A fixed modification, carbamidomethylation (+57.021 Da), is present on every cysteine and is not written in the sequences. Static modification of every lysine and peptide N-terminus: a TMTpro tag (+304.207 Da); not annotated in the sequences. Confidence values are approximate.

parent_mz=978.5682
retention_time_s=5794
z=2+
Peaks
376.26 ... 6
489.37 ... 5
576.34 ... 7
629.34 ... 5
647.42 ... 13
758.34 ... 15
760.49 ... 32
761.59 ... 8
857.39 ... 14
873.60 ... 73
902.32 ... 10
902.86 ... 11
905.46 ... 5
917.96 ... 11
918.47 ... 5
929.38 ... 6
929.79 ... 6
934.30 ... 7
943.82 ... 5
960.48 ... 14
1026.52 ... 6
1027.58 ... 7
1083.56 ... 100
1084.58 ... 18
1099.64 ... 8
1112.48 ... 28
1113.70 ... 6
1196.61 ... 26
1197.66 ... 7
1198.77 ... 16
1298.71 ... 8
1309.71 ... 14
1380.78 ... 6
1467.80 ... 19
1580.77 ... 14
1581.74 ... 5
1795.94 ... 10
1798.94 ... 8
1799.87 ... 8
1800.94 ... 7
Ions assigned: 758.34 -> y7, 857.39 -> y8, 1083.56 -> y10, 1196.61 -> y11, 1309.71 -> y12, 1380.78 -> y13, 1467.80 -> y14, 1580.77 -> y15, 376.26 -> b1, 489.37 -> b2, 576.34 -> b3, 647.42 -> b4, 760.49 -> b5, 873.60 -> b6, 1099.64 -> b8, 1198.77 -> b9, 629.34 -> b4-H2O, 761.59 -> b5 13C, 1084.58 -> y10 13C, 1197.66 -> y11 13C, 1581.74 -> y15 13C
Possible peptides:
1) ALSALLPEVPVVAGCR 99%
Chemical formula: C81[13C]7H151N21[15N]2O24S
Calculated mass: 1955.1199 Da
Matched intensity: 71%
Bonds covered: 8 of 15
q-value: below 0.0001
From protein: Mg-protoporphyrin IX chelatase (KY5_1769, A0A291Q5L9)
Taxon: Streptomyces formicae
Neutral mass: 1955.122 Da

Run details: This one is from Streptomyces formicae. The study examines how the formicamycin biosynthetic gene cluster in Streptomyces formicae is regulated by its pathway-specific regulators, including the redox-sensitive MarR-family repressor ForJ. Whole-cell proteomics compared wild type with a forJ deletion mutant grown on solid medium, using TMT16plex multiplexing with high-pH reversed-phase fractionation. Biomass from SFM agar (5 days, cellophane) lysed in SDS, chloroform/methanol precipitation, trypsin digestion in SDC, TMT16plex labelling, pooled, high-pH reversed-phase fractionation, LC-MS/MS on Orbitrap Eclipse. Recorded for this sample: material: whole-cell biomass; medium: SFM agar; time: 5 days growth. Proteolysis was carried out with trypsin. MS instrument: Orbitrap Eclipse | fragmentation: CID. Fragments were measured at unit resolution, so match them within 0.5 m/z.